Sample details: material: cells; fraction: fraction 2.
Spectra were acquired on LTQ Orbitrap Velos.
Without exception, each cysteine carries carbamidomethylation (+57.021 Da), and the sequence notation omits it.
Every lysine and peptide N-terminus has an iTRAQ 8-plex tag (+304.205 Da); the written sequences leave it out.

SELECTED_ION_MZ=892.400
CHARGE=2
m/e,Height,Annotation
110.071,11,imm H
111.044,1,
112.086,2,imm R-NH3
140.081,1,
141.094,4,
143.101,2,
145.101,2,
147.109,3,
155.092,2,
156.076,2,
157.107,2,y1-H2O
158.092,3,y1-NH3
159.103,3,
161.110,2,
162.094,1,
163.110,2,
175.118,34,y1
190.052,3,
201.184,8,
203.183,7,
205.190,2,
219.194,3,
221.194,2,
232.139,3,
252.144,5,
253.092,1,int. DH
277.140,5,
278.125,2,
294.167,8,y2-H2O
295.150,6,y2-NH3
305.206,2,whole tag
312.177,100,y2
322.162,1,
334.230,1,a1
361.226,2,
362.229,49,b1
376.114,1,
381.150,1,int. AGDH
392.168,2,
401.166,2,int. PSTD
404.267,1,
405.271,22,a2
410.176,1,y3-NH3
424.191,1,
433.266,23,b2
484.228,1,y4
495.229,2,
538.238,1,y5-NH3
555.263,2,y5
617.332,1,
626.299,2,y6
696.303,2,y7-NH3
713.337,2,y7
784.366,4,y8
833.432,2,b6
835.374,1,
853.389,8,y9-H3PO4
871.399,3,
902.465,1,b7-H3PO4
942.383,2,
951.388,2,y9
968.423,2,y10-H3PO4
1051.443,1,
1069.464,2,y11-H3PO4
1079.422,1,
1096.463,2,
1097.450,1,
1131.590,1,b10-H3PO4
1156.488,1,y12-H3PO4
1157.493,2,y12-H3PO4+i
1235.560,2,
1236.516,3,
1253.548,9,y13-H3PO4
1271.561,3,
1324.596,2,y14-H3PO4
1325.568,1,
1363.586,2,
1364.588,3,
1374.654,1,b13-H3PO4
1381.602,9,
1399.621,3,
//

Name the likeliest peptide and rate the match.
#1 GAPSTDS(+79.97)ASAAGDHR (confidence 0.95)

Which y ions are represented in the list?
y1, y2, y4, y5, y6, y7, y8 and y9.

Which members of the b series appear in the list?
b1, b2 and b6.

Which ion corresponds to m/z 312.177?
That peak, m/z 312.177, is y2: the last 2 residues (HR), charge 1+.